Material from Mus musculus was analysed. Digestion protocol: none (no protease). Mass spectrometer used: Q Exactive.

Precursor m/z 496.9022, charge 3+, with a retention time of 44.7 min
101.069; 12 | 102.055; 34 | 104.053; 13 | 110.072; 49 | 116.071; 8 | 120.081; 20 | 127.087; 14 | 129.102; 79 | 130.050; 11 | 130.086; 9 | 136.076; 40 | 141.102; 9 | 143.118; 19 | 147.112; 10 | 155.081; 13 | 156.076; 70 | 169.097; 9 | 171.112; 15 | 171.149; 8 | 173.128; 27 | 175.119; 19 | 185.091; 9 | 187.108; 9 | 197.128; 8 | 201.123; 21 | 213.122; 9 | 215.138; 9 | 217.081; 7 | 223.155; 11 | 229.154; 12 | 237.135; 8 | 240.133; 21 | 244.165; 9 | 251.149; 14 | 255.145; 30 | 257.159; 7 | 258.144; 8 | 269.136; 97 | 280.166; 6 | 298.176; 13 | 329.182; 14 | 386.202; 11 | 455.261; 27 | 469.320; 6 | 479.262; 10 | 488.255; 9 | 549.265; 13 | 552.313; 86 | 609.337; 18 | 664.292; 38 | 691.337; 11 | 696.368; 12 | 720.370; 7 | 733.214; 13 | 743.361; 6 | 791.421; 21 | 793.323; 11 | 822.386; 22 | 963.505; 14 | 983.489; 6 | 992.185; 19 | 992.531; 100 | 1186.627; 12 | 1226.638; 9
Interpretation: KQEYDESGPSIVH
Assignment confidence: 99%
Modifications: none | Calculated monoisotopic mass: 1487.6892 Da | Precursor error: -3.0 ppm | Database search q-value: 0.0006 | Precursor neutral mass: 1487.685 Da | Order not fixed by the main ion series: K1-Q2, S10-I11
Peak labels:
102.055	E immonium
110.072	H immonium
120.081	b2-H2O^2
136.076	Y immonium
156.076	y1
185.091	b3-NH3^2
237.135	y2-H2O
240.133	b2-NH3
255.145	y2
257.159	b2
280.166	internal-PSI-H2O
298.176	internal-PSI
386.202	b3
455.261	y4
549.265	b4
552.313	y5
609.337	y6
664.292	b5
696.368	y7